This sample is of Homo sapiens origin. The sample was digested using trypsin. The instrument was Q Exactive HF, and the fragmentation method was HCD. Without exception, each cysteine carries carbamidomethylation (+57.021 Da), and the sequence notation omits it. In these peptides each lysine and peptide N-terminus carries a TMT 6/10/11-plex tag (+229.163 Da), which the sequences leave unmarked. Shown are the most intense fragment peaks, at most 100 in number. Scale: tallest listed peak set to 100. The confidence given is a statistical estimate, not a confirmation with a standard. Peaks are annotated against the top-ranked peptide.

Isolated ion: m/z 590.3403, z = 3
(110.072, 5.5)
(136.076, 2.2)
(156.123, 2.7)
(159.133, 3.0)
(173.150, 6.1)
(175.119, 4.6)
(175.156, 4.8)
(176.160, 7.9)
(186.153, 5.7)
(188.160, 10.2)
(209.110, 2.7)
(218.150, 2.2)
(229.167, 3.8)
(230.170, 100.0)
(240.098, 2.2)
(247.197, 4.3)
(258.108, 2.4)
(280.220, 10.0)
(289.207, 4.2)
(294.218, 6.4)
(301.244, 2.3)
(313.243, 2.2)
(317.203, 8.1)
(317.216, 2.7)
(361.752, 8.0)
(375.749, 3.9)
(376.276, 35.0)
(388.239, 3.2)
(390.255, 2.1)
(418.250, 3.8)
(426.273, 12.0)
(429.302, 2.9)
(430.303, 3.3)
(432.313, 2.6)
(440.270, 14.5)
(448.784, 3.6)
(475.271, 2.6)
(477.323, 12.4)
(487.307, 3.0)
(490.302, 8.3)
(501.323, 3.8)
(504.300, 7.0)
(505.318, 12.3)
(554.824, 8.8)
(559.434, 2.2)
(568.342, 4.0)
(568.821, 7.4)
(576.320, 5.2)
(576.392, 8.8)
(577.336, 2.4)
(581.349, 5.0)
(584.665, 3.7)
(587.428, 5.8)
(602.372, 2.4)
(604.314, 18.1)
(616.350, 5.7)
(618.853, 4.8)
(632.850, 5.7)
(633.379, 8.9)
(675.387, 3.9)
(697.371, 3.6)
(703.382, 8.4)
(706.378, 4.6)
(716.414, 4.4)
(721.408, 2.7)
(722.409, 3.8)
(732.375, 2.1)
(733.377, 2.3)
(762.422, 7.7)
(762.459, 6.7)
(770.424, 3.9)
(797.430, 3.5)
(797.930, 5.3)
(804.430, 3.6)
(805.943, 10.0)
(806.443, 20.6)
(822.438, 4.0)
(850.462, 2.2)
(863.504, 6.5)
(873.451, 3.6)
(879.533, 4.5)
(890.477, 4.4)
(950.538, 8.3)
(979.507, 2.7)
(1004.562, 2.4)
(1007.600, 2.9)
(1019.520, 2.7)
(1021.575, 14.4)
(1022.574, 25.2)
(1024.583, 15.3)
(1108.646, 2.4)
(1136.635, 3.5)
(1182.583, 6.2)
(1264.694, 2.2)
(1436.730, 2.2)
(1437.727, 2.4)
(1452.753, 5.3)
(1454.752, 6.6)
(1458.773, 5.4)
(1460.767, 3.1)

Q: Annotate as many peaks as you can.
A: 136.076 [imm Y] | 230.170 [intact tag] | 294.218 [b1++] | 375.749 [b2++] | 376.276 [y1] | 440.270 [b3++] | 487.307 [y2-H2O] | 504.300 [b4++] | 505.318 [y2] | 559.434 [a1] | 568.821 [b5++] | 584.665 [precursor-NH3+++] | 587.428 [b1] | 616.350 [y3-NH3] | 632.850 [b6++] | 633.379 [y3] | 697.371 [b7++] | 762.422 [y4] | 873.451 [y5-NH3] | 879.533 [b3] | 890.477 [y5] | 1007.600 [b4] | 1019.520 [y6] | 1108.646 [a5] | 1136.635 [b5] | 1182.583 [y7] | 1264.694 [b6]

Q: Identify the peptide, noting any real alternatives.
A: KYEQEQEK
Estimated probability: 99%
Next best: n/a
Probable co-eluting peptide: STGEVTK/2 at m/z 590.35, with 418.250 [b2] | 475.271 [b3] | 477.323 [y2] | 576.392 [y3] | 604.314 [b4] | 703.382 [b5] | 762.459 [y5] | 804.430 [b6] | 863.504 [y6]